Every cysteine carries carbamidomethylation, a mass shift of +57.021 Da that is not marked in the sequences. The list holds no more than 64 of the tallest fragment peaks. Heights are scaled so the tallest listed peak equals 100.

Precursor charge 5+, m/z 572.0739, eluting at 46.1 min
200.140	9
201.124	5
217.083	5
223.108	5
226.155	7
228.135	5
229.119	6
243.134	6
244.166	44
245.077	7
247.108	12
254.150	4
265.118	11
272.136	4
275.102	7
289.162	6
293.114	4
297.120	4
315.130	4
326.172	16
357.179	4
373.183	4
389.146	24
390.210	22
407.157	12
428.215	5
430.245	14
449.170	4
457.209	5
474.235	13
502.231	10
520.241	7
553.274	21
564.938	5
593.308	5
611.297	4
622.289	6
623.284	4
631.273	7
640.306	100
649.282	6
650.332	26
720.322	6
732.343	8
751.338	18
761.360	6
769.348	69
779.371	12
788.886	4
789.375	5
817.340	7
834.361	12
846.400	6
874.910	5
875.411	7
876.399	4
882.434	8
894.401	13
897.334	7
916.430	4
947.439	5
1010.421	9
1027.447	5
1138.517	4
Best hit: LSHHM[Oxidation]CDLKPLDLDGTLDEGYWPK (98%)
Modifications: oxidation on M5
Formula: C126H190N32O40S2
Calculated monoisotopic mass: 2855.3259 Da
Intensity explained: 31%
Backbone bonds with an ion: 14 of 23
Species: Galleria mellonella
Precursor neutral mass: 2855.333 Da
Residues the ladder does not order: L1-S2, H3-D7, P10-D12, T16-L17, P23-K24
Fragment assignments: 201.124 b2 | 226.155 y2-18 | 229.119 b4-18^2 | 244.166 y2 | 326.172 PLD internal | 430.245 y3 | 449.170 b7^2 | 593.308 y4 | 650.332 y5 | 732.343 b12^2 | 761.360 y6-18 | 779.371 y6 | 788.886 b13^2 | 846.400 b14^2 | 874.910 b15^2 | 875.411 b15^2 isotope | 876.399 y7-18 | 894.401 y7 | 897.334 b7 | 916.430 b16-18^2 | 1010.421 b8 | 1138.517 b9
Another precursor seems to contribute: EYNIEANIESYTNR, charge 3, m/z 572.60; its peaks: 289.162 y2 | 293.114 b2 | 390.210 y3 | 407.157 b3 | 520.241 b4 | 553.274 y4 | 640.306 y5 | 649.282 b5 | 720.322 b6 | 769.348 y6 | 834.361 b7 | 882.434 y7

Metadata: Source organism: Galleria mellonella. Sample conditions: material: saliva; time: larva; medium: beeswax. Proteolytic enzyme: trypsin. The instrument was Q Exactive HF.